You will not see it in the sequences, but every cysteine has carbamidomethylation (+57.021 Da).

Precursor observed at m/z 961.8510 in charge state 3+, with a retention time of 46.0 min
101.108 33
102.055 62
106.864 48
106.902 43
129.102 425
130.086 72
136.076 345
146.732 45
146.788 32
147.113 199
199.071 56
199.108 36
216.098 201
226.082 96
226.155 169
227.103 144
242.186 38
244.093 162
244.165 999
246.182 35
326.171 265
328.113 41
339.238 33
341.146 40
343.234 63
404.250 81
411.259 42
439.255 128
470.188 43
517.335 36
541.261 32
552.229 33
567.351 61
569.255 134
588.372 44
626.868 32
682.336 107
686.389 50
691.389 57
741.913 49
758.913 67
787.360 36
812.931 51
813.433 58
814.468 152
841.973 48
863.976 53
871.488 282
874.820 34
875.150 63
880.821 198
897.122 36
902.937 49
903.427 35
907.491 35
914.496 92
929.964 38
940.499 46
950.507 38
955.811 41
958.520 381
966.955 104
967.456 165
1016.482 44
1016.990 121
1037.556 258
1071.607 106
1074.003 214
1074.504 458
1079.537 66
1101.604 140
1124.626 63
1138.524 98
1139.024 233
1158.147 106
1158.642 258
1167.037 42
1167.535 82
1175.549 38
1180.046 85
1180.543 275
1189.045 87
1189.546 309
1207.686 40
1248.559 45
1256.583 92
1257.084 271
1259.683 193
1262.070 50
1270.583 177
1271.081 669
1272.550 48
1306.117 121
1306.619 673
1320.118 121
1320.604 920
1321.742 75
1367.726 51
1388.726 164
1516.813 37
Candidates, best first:
  NEPEVIKPYSPLKETSLSGPEALSAVK	confident
Modifications: none
Formula: C129H211N31O43
Calculated monoisotopic mass: 2882.5277 Da
Error: +1.2 ppm
Share of listed intensity explained: 39%
Bonds covered: 21 of 26
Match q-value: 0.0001
Precursor neutral mass: 2882.531 Da
Fragment annotation: 101.108 is Imm-K, 102.055 is Imm-E, 129.102 is y1-H2O, 130.086 is y1-NH3, 136.076 is Imm-Y, 147.113 is y1, 216.098 is a2, 226.082 is b2-H2O, 244.093 is b2, 246.182 is y2, 326.171 is PEV internal, 339.238 is IKP internal, 341.146 is b3, 404.250 is y4, 439.255 is PEVI internal, 470.188 is b4, 517.335 is y5, 541.261 is a5, 552.229 is b5-NH3, 567.351 is PEVIK internal, 569.255 is b5, 588.372 is y6, 682.336 is b6, 686.389 is PYSPLK internal, 758.913 is y15^2, 812.931 is b14^2, 813.433 is b14^2 M+1, 814.468 is y8, 863.976 is y17^2, 871.488 is y9, 880.821 is y25^3, 907.491 is b8, 958.520 is y10, 1037.556 is y20^2, 1071.607 is y11, 1101.604 is y21^2, 1158.147 is y22^2, 1158.642 is y12, 1207.686 is y23^2, 1259.683 is y13, 1367.726 is b12, 1388.726 is y14, 1516.813 is y15

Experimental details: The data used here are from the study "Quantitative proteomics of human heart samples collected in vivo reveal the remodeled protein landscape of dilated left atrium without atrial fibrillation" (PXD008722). Source species: Homo sapiens. Sample conditions: material: right atrium biopsy; clinical group: mitral valve regurgitation; fraction: 8. Protease: trypsin. Mass spectrometer Q Exactive, fragmentation HCD.